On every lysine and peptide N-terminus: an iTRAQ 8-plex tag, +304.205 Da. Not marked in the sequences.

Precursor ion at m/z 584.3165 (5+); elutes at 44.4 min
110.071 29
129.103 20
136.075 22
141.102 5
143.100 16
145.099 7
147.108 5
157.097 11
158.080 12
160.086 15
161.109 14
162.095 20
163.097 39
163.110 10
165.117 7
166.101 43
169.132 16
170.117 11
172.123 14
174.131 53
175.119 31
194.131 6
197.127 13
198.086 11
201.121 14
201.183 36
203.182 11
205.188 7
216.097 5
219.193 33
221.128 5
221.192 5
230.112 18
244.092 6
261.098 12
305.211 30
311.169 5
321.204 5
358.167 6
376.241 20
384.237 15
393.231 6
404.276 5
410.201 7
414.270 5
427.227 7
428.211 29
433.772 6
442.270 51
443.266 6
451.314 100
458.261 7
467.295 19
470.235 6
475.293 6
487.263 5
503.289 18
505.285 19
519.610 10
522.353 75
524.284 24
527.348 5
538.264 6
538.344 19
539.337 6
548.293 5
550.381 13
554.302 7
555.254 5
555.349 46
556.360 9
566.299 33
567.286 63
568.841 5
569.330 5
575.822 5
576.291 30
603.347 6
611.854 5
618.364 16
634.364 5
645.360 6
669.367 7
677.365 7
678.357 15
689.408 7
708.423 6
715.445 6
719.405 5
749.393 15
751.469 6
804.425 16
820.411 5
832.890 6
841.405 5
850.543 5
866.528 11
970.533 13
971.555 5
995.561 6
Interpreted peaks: none
Potential peptides: unknown

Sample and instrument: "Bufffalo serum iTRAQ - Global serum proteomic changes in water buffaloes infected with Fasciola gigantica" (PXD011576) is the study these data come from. The analysed material came from Bos taurus. The peptides result from digestion with trypsin. For these measurements the instrument was LTQ Orbitrap and fragmentation was done by HCD.